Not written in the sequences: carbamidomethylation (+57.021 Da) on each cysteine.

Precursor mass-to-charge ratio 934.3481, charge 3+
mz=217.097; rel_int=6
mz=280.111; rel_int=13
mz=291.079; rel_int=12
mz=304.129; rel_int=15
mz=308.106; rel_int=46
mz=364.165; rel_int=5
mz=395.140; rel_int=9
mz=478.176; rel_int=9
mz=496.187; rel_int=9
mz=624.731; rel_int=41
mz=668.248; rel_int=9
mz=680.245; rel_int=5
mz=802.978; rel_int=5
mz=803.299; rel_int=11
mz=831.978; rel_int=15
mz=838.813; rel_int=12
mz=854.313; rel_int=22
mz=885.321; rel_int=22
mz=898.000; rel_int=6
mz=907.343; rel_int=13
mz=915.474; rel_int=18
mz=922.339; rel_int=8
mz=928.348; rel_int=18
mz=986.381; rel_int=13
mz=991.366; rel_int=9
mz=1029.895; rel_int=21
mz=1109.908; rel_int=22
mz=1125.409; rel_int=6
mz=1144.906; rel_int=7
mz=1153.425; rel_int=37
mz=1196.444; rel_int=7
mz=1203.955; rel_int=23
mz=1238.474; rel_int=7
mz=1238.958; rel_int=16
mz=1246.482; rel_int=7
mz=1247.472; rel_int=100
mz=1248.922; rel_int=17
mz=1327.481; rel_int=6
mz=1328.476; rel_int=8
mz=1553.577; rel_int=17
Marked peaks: 280.111: a2; 308.106: b2; 364.165: y3; 395.140: b3; 478.176: b4-H2O; 496.187: b4; 624.731: y11^2+; 668.248: y6; 680.245: y12-H2O^2+; 803.299: y14^2+; 831.978: y23^3+; 838.813: y15^2+; 854.313: y8; 885.321: y24^3+; 907.343: y16^2+; 928.348: precursor-H2O^3+; 986.381: y18^2+; 991.366: y9; 1029.895: y19^2+; 1109.908: y20^2+; 1125.409: b10; 1144.906: y21-NH3^2+; 1153.425: y21^2+; 1196.444: b11; 1203.955: y22^2+; 1247.472: y23^2+; 1327.481: y24^2+; 1553.577: b14
Likeliest peptide: FCSTSCSTGHANNEPCHGEGSCGCK
Estimated confidence: very strong, 99%
Theoretical neutral mass: 2800.0153 Da | Explained intensity: 81% | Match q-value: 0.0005

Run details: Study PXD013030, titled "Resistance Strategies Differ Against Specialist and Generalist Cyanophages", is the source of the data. The sample: organism: Synechococcus; treatment: cyanophage infection. Protease: trypsin. Fragmentation: HCD; instrument: Q Exactive.